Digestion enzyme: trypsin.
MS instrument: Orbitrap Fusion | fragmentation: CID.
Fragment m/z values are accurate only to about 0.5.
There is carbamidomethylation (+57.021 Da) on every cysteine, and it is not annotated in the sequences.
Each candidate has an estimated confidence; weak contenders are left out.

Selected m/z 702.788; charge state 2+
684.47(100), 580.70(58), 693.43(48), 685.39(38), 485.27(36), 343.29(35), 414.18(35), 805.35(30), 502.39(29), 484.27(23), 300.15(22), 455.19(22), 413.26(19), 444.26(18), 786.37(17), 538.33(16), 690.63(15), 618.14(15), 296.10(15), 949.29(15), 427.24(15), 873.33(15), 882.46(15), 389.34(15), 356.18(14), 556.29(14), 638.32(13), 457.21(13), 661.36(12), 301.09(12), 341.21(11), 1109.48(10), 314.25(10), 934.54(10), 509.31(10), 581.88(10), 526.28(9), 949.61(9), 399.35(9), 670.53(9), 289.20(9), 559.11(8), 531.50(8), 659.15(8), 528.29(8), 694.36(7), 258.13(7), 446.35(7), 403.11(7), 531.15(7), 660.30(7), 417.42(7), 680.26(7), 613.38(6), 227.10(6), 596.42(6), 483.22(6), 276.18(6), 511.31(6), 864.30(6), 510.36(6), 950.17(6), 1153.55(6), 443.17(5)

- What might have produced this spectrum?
  EDPEEGSDEIER
Assignment confidence: 99%
Competing matches: n/a

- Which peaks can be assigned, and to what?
  417.42 = y3+; 661.36 = y5+; 805.35 = y7+; 403.11 = y7++; 934.54 = y8+; 580.70 = y10++; 638.32 = y11++; 528.29 = y4-H2O+; 227.10 = b2-H2O+; 314.25 = a3+; 443.17 = a4+; 693.43 = p-H2O++